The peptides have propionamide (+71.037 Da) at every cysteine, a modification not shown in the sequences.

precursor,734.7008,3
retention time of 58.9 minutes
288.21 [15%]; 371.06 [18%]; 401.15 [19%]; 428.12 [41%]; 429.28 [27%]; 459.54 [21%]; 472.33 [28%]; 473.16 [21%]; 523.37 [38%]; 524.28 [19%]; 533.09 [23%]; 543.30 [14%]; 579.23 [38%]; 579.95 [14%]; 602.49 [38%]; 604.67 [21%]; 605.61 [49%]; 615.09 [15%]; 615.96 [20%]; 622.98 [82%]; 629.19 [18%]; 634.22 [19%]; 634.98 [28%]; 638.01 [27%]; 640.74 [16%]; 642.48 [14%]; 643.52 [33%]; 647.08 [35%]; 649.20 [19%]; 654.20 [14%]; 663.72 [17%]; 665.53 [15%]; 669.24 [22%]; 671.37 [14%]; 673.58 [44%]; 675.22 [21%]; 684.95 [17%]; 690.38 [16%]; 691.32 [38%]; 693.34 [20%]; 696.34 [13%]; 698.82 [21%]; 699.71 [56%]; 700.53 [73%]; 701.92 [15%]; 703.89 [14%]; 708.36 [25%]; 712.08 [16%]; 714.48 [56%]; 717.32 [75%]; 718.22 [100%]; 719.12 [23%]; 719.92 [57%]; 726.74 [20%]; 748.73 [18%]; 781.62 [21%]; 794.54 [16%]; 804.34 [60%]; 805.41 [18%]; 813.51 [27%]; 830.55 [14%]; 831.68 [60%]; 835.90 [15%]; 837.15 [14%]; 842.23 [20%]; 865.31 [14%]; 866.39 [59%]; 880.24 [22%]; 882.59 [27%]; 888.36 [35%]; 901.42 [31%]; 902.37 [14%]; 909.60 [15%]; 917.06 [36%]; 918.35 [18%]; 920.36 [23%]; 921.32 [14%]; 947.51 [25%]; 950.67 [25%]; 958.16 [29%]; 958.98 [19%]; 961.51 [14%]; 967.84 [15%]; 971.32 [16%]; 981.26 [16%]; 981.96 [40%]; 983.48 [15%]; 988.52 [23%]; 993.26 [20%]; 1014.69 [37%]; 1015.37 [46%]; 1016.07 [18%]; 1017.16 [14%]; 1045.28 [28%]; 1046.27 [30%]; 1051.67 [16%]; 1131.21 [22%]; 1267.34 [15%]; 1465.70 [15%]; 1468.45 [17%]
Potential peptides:
- DADSLFEHELGALNM(ox)AALLR (99%)
Mods: oxidation on M15 | Elemental formula: C95H152N26O32S | Calculated monoisotopic mass: 2201.0787 Da | Mass error: +0.9 ppm | Matched intensity: 21% | Cleavages seen: 12 of 19 | Organism: Mus musculus
Peak labels: y2 (288.21), b4-H2O (371.06), y3 (401.15), y4 (472.33), y10 2+ (523.37), y5 (543.30), b10 2+ (579.23), y16 3+ (605.61), b12 2+ (643.52), b6 (649.20), y6 (690.38), b13 2+ (699.71), y7 (804.34), y7 13C (805.41), b15 2+ (830.55), b17 2+ (901.42), b18 2+ (958.16), y9 (988.52), b19 2+ (1014.69)

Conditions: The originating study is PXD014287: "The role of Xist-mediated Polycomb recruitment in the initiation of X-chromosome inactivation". The sample analysed here came from Mus musculus. Conditions of this sample: strain: male embryonic stem cells, Xist-TetOP; material: differentiating embryonic stem cells; treatment: doxycycline (Xist induction); dose: 1.5 µg/ml; time: day 3 of differentiation; medium: LIF withdrawal differentiation medium (DMEM, 10% FBS); extract: Xist ChIRP pull-down, SDS-PAGE separated. Protein digestion was performed with trypsin. The experiment used LTQ Orbitrap Velos as its mass spectrometer. The fragment scans are low resolution (about ±0.5 m/z).